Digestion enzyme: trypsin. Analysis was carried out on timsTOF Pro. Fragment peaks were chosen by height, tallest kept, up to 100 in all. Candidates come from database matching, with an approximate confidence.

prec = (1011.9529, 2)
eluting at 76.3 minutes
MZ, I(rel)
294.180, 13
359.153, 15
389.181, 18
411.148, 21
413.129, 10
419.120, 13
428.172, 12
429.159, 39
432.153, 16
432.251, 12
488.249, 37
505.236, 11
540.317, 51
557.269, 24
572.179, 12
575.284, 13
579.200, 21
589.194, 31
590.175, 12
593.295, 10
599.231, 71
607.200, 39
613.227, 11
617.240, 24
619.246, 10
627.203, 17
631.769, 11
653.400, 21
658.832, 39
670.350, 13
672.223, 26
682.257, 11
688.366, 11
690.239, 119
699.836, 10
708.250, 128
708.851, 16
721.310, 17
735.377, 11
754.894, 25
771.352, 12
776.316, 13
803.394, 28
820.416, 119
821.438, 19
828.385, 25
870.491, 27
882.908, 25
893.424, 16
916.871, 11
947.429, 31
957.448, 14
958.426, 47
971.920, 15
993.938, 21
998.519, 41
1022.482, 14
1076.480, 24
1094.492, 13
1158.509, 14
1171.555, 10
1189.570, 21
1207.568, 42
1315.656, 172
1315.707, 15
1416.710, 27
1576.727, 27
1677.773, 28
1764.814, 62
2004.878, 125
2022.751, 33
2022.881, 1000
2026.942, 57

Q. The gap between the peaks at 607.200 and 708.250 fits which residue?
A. The peaks are 101.050 apart, matching threonine (T) with residue mass 101.048.

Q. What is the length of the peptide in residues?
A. Length: 17 residues.

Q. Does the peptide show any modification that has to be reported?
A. Yes, the following: carbamidomethylation on C5.

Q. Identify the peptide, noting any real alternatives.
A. EESTC(cam)TPGYESELFVFK, 0.99

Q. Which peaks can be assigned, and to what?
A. y2 at 294.180 | b4-H2O at 429.159 | y4 at 540.317 | b5-H2O at 589.194 | b5 at 607.200 | y5 at 653.400 | b6-H2O at 690.239 | b6 at 708.250 | y12^2 at 708.851 | y15^2 at 882.908 | y16^2 at 947.429 | y8 at 998.519 | y11 at 1315.656 | y12 at 1416.710 | y13 at 1576.727 | y14 at 1677.773 | y15 at 1764.814 | prec at 2022.881

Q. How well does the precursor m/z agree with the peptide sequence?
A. The error is -0.8 ppm, given a calculated m/z of 1011.9537.